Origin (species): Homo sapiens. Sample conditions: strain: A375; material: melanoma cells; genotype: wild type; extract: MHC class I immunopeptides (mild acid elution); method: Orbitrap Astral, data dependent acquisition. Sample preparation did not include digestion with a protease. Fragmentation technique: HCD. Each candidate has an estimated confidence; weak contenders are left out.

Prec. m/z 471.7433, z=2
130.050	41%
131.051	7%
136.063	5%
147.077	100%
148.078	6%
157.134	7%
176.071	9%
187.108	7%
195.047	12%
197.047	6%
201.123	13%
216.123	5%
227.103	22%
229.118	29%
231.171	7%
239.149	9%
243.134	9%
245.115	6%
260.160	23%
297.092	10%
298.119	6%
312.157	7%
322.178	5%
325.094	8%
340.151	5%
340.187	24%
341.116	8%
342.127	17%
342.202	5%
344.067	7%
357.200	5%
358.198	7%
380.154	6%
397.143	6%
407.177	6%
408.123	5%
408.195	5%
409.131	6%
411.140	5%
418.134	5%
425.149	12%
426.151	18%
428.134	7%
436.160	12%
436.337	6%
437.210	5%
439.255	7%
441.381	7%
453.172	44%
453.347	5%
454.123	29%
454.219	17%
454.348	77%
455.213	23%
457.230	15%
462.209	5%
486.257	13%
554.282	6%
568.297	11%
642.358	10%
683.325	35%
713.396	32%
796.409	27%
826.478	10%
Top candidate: VEIDPEIQ (90%); else VELDPEIQ (5%)
These differ only by I and L, which have the same mass.
Modified residues: none; Formula: C41H67N9O16; Cleavages seen: 6 of 7
Ions assigned, taking the likeliest candidate: 130.050 y1-NH3 | 147.077 y1 | 148.078 y1 isotope | 201.123 a2 | 229.118 b2 | 243.134 y2-NH3 | 260.160 y2 | 322.178 int(PEI-H2O) | 340.187 int(PEI) | 342.202 b3 | 455.213 int(EIDP) | 457.230 b4 | 486.257 y4 | 554.282 b5 | 683.325 b6 | 796.409 b7